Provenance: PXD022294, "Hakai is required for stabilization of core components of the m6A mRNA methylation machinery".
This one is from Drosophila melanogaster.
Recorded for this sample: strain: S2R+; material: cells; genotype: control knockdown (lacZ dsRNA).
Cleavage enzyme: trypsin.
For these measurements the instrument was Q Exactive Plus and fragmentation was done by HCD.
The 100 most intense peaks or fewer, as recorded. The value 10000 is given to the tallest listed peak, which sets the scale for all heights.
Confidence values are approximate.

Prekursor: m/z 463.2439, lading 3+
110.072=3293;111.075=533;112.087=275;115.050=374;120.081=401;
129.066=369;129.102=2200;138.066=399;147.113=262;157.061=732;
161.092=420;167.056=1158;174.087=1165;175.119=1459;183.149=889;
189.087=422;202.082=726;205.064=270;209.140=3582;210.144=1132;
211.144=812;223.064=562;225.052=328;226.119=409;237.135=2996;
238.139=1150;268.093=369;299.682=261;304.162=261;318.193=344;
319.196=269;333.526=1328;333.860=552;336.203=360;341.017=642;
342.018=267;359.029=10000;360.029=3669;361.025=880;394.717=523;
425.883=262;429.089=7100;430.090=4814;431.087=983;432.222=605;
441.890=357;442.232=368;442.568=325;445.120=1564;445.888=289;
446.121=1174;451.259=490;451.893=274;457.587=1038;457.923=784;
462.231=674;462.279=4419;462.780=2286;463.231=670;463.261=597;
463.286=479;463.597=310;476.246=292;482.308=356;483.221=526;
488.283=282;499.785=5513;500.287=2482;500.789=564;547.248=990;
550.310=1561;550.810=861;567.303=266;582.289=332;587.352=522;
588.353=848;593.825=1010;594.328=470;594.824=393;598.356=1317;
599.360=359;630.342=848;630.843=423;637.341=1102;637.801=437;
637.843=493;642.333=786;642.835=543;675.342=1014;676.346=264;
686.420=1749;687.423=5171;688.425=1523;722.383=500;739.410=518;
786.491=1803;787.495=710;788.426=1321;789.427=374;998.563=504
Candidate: NSSTPILKDQER
Estimated probability: 0.99
Mods: none
Chemical formula: C57H98N18O22
Theoretical neutral mass: 1386.7103 Da
Precursor mass error: -0.3 ppm
Share of listed intensity explained: 22%
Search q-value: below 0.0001
Protein match: Protein slender lobes (sle, Q8INM3)
Taxon: Drosophila melanogaster
Measured neutral mass: 1386.710 Da
Residues the ladder does not order: none
Peaks accounted for: imm. R-NH3 112.087; a2+ 174.087; y1+ 175.119; b2+ 202.082; y2+ 304.162; y6++ 394.717; y3+ 432.222; y7++ 451.259; y8++ 499.785; y8++ isotope 500.287; y8++ 2nd isotope 500.789; y4+ 547.248; y9++ 550.310; y9++ isotope 550.810; b6-H2O+ 582.289; y10++ 593.825; y10++ isotope 594.328; y10++ 2nd isotope 594.824; y11++ 637.341; y11++ isotope 637.843; y5+ 675.342; y5+ isotope 676.346; y6+ 788.426; y6+ isotope 789.427; y8+ 998.563